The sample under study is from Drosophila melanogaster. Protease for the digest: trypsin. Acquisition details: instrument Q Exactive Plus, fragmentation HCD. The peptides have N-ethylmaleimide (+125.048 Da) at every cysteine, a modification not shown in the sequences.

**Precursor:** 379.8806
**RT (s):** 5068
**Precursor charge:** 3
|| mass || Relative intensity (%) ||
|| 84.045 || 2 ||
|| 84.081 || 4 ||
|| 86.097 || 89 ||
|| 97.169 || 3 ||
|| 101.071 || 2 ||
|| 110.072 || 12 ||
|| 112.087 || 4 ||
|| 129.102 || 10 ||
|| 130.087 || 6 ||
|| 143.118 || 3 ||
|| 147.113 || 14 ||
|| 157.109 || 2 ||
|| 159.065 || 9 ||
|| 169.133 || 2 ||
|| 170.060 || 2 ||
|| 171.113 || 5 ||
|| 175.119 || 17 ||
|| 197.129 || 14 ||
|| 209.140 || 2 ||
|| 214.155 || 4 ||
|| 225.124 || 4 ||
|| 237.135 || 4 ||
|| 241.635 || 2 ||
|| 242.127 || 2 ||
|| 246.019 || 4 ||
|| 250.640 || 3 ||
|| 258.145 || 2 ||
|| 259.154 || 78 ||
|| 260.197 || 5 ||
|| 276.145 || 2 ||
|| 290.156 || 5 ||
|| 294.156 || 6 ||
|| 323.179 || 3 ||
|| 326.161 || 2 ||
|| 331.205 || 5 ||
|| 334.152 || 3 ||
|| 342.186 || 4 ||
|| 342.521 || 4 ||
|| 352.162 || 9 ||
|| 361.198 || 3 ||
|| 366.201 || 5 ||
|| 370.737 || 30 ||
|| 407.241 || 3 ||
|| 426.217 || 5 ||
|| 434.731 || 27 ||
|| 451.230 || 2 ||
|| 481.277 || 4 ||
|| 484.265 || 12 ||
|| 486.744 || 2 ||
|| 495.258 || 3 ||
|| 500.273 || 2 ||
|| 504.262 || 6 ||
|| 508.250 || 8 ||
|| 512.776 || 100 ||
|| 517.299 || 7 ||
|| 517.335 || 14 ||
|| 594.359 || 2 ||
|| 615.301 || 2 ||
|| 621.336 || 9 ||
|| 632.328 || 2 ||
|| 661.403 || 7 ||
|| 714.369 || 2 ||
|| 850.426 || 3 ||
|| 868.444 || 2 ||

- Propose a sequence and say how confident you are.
    IGVHVDWRR [confident, 99%]

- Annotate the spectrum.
  86.097 is imm L/I | 110.072 is imm H | 112.087 is imm R-NH3 | 143.118 is a2 | 157.109 is y1-H2O | 171.113 is b2 | 175.119 is y1 | 209.140 is int VH-CO | 237.135 is int VH | 250.640 is y3-NH3²⁺ | 259.154 is y3²⁺ | 290.156 is y6³⁺ | 294.156 is int GVH | 323.179 is y7³⁺ | 342.186 is y8³⁺ | 342.521 is y8³⁺ 13C | 352.162 is int HVD | 366.201 is y5²⁺ | 407.241 is b4 | 426.217 is y6-NH3²⁺ | 434.731 is y6²⁺ | 451.230 is int VHVD | 484.265 is y7²⁺ | 500.273 is y3-NH3 | 504.262 is y8-NH3²⁺ | 512.776 is y8²⁺ | 517.299 is y3 | 615.301 is y4-NH3 | 621.336 is b6 | 632.328 is y4 | 714.369 is y5-NH3